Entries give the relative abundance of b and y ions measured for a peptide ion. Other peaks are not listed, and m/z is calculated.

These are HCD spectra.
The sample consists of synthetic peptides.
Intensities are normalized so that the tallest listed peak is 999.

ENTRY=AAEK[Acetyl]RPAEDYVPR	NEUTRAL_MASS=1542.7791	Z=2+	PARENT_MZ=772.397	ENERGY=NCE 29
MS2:
• 175.119 <40> "y1"
• 272.172 <260> "y2"
• 534.303 <999> "y4"
• 587.280 <50> "b10^2+"
• 598.331 <140> "b5"
• 636.838 <989> "y10^2+"
• 649.330 <170> "y5"
• 895.463 <150> "b8"
• 946.463 <559> "y8"
• 1010.490 <949> "b9"
• 1173.553 <100> "b10"
• 1272.622 <320> "b11"
END

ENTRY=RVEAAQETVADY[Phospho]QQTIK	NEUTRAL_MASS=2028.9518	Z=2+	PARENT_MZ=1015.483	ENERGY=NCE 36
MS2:
• 147.113 <340> "y1"
• 256.177 <50> "b2"
• 260.197 <270> "y2"
• 361.245 <310> "y3"
• 385.219 <250> "b3"
• 443.225 <40> "b8^2+"
• 456.257 <60> "b4"
• 489.303 <150> "y4"
• 527.294 <190> "b5"
• 617.362 <50> "y5"
• 655.352 <240> "b6"
• 784.395 <400> "b7"
• 835.365 <40> "b14^2+"
• 860.391 <130> "y6"
• 885.442 <410> "b8"
• 984.511 <819> "b9"
• 1046.455 <110> "y8"
• 1055.548 <669> "b10"
• 1170.575 <999> "b11"
• 1413.605 <220> "b12"
• 1541.663 <160> "b13"
END

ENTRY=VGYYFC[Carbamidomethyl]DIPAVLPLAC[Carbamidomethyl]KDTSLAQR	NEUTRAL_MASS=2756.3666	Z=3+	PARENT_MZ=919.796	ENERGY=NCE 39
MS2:
• 157.097 <140> "b2"
• 175.119 <350> "y1"
• 303.178 <90> "y2"
• 320.160 <699> "b3"
• 338.193 <10> "y6^2+"
• 374.215 <170> "y3"
• 459.754 <30> "y8^2+"
• 483.224 <50> "b4"
• 487.299 <100> "y4"
• 539.769 <70> "y9^2+"
• 574.331 <140> "y5"
• 630.292 <10> "b5"
• 631.830 <60> "y11^2+"
• 675.378 <979> "y6"
• 680.356 <280> "y12^2+"
• 736.898 <60> "y13^2+"
• 790.405 <300> "y7"
• 870.477 <30> "y16^2+"
• 905.350 <30> "b7"
• 918.500 <200> "y8"
• 1018.434 <20> "b8"
• 1078.531 <250> "y9"
• 1149.568 <260> "y10"
• 1262.652 <100> "y11"
• 1359.705 <999> "y12"
• 1472.789 <170> "y13"
• 1571.857 <40> "y14"
• 1642.895 <20> "y15"
• 1739.947 <110> "y16"
END

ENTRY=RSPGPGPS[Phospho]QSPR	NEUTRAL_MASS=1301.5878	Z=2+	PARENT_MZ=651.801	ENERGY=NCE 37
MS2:
• 175.119 <999> "y1"
• 244.140 <899> "b2"
• 272.172 <989> "y2"
• 398.215 <629> "b4"
• 487.262 <529> "y4"
• 552.289 <619> "b6"
END

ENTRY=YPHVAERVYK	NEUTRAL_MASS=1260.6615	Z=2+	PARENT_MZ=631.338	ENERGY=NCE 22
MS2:
• 261.123 <20> "b2"
• 310.176 <10> "y2"
• 398.182 <20> "b3"
• 497.251 <20> "b4"
• 501.280 <999> "y8^2+"
• 549.806 <70> "y9^2+"
• 558.285 <40> "b9^2+"
• 765.425 <60> "y6"
• 864.494 <30> "y7"
• 952.500 <10> "b8"
• 1001.553 <30> "y8"
END

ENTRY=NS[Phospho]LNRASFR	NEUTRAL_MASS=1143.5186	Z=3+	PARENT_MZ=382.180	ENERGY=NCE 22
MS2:
• 175.119 <40> "y1"
• 205.113 <20> "y3^2+"
• 240.632 <10> "y4^2+"
• 282.049 <70> "b2"
• 318.682 <140> "y5^2+"
• 322.187 <120> "y2"
• 333.142 <10> "b5^2+"
• 375.704 <999> "y6^2+"
• 409.219 <220> "y3"
• 432.246 <569> "y7^2+"
• 480.257 <130> "y4"
• 515.745 <350> "y8^2+"
END

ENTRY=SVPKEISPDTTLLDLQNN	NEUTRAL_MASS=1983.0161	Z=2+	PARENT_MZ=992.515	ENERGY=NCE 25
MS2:
• 133.061 <20> "y1"
• 187.108 <60> "b2"
• 247.104 <110> "y2"
• 375.162 <230> "y3"
• 488.246 <110> "y4"
• 541.298 <60> "b5"
• 578.298 <30> "b11^2+"
• 603.273 <90> "y5"
• 634.840 <50> "b12^2+"
• 654.382 <280> "b6"
• 691.382 <50> "b13^2+"
• 716.357 <100> "y6"
• 741.414 <220> "b7"
• 748.896 <140> "b14^2+"
• 805.438 <60> "b15^2+"
• 829.441 <60> "y7"
• 869.467 <80> "b16^2+"
• 899.465 <999> "y16^2+"
• 926.489 <50> "b17^2+"
• 930.489 <30> "y8"
• 953.494 <40> "b9"
• 1031.537 <20> "y9"
• 1054.542 <40> "b10"
• 1155.589 <60> "b11"
• 1243.616 <160> "y11"
• 1268.673 <110> "b12"
• 1330.649 <100> "y12"
• 1381.757 <170> "b13"
• 1496.784 <120> "b14"
• 1609.868 <100> "b15"
• 1737.927 <30> "b16"
• 1797.923 <20> "y16"
END

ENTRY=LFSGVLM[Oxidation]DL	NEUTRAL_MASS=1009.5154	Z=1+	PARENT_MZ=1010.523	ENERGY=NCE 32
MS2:
• 247.129 <80> "y2"
• 261.160 <330> "b2"
• 348.192 <90> "b3"
• 394.164 <999> "y3"
• 405.213 <350> "b4"
• 504.282 <799> "b5"
• 507.248 <659> "y4"
• 617.366 <290> "b6"
• 750.370 <210> "y7"
• 764.401 <70> "b7"
• 879.428 <100> "b8"
END

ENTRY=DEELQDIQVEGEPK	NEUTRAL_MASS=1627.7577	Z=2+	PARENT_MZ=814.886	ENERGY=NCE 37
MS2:
• 147.113 <90> "y1"
• 244.166 <779> "y2"
• 245.077 <999> "b2"
• 373.208 <10> "y3"
• 374.119 <669> "b3"
• 430.230 <220> "y4"
• 487.203 <80> "b4"
• 559.272 <230> "y5"
• 615.262 <10> "b5"
• 658.341 <160> "y6"
• 730.289 <30> "b6"
• 786.399 <150> "y7"
• 843.373 <20> "b7"
• 899.483 <90> "y8"
• 1014.510 <200> "y9"
• 1142.569 <100> "y10"
• 1255.653 <50> "y11"
END

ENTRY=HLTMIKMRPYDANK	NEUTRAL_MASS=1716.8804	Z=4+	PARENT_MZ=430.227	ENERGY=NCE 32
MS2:
• 147.113 <310> "y1"
• 251.150 <999> "b2"
• 261.156 <120> "y2"
• 332.193 <210> "y3"
• 337.858 <20> "b8^3+"
• 352.198 <689> "b3"
• 374.862 <20> "y9^3+"
• 412.557 <10> "y10^3+"
• 424.563 <20> "b10^3+"
• 432.222 <40> "y7^2+"
• 447.220 <60> "y4"
• 456.237 <40> "y11^3+"
• 462.906 <230> "b11^3+"
• 483.238 <470> "b4"
• 486.585 <50> "b12^3+"
• 489.920 <20> "y12^3+"
• 497.742 <430> "y8^2+"
• 506.283 <20> "b8^2+"
• 524.599 <40> "b13^3+"
• 527.614 <30> "y13^3+"
• 561.790 <430> "y9^2+"
• 596.323 <120> "b5"
• 618.332 <110> "y10^2+"
• 636.341 <20> "b10^2+"
• 683.852 <30> "y11^2+"
• 693.855 <190> "b11^2+"
• 707.336 <80> "y6"
• 729.373 <70> "b12^2+"
• 863.437 <50> "y7"
• 994.477 <60> "y8"
END